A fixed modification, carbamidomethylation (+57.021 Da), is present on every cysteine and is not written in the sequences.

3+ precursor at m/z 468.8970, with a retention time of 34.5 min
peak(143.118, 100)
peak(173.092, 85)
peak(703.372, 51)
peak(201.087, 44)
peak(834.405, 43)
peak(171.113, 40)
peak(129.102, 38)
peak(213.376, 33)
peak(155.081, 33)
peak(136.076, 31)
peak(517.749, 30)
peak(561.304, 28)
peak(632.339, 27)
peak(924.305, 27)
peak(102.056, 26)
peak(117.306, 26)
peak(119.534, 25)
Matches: {"EAAVAEMAAKEER": 0.99}
Chemical formula: C57H97N17O22S | Precursor mass error: -1.6 ppm | Share of listed intensity explained: 69% | Cleavages seen: 6 of 12 | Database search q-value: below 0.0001 | Measured neutral mass: 1403.669 Da
Ions assigned: 102.056 a1 | 143.118 int AV-28 | 171.113 int AV | 173.092 a2 | 201.087 b2 | 517.749 y9^2 | 561.304 y4 | 632.339 y5 | 703.372 y6 | 834.405 y7

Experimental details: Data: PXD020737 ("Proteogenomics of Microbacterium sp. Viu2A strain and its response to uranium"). Source organism: Microbacterium sp. Experimental condition: strain: Viu2A. Proteins were subjected to digestion with trypsin. Data were collected on Q Exactive HF.